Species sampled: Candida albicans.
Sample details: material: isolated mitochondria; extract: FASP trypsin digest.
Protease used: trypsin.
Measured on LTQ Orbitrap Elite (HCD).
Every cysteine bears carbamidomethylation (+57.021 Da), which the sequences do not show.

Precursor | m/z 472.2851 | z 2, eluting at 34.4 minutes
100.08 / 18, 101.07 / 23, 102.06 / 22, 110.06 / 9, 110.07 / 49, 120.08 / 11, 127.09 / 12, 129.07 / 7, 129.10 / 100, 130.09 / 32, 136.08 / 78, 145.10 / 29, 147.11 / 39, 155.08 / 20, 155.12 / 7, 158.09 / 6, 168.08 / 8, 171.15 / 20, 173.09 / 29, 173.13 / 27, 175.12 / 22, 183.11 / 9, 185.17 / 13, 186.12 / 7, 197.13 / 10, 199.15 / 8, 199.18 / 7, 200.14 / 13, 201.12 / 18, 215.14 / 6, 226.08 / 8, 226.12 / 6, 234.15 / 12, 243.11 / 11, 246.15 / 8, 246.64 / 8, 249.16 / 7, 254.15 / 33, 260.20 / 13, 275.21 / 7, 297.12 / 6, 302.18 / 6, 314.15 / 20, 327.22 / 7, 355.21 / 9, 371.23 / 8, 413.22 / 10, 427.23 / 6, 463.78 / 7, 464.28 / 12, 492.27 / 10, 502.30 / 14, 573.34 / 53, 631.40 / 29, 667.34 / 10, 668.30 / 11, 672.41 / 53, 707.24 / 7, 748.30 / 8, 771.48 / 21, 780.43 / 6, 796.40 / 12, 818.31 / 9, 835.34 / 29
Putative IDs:
#1 ATVVANQLK 99%
Elemental formula: C41H74N12O13; Mass error: +6.2 ppm; Bond coverage: 6 of 8
Annotation:
100.08 / 18 unassigned, 101.07 / 23 immonium Q, 102.06 / 22 unassigned, 110.06 / 9 unassigned, 110.07 / 49 unassigned, 120.08 / 11 unassigned, 127.09 / 12 unassigned, 129.07 / 7 unassigned, 129.10 / 100 y1-H2O, 130.09 / 32 y1-NH3, 136.08 / 78 unassigned, 145.10 / 29 a2, 147.11 / 39 y1, 155.08 / 20 b2-H2O, 155.12 / 7 unassigned, 158.09 / 6 unassigned, 168.08 / 8 unassigned, 171.15 / 20 unassigned, 173.09 / 29 b2, 173.13 / 27 unassigned, 175.12 / 22 unassigned, 183.11 / 9 unassigned, 185.17 / 13 unassigned, 186.12 / 7 unassigned, 197.13 / 10 unassigned, 199.15 / 8 unassigned, 199.18 / 7 unassigned, 200.14 / 13 unassigned, 201.12 / 18 unassigned, 215.14 / 6 unassigned, 226.08 / 8 unassigned, 226.12 / 6 unassigned, 234.15 / 12 unassigned, 243.11 / 11 unassigned, 246.15 / 8 unassigned, 246.64 / 8 unassigned, 249.16 / 7 unassigned, 254.15 / 33 b3-H2O, 260.20 / 13 y2, 275.21 / 7 unassigned, 297.12 / 6 unassigned, 302.18 / 6 unassigned, 314.15 / 20 int. ANQ, 327.22 / 7 unassigned, 355.21 / 9 unassigned, 371.23 / 8 b4, 413.22 / 10 int. VANQ, 427.23 / 6 int. ANQL, 463.78 / 7 unassigned, 464.28 / 12 unassigned, 492.27 / 10 unassigned, 502.30 / 14 y4, 573.34 / 53 y5, 631.40 / 29 unassigned, 667.34 / 10 b7-NH3, 668.30 / 11 unassigned, 672.41 / 53 y6, 707.24 / 7 unassigned, 748.30 / 8 unassigned, 771.48 / 21 y7, 780.43 / 6 b8-NH3, 796.40 / 12 unassigned, 818.31 / 9 unassigned, 835.34 / 29 unassigned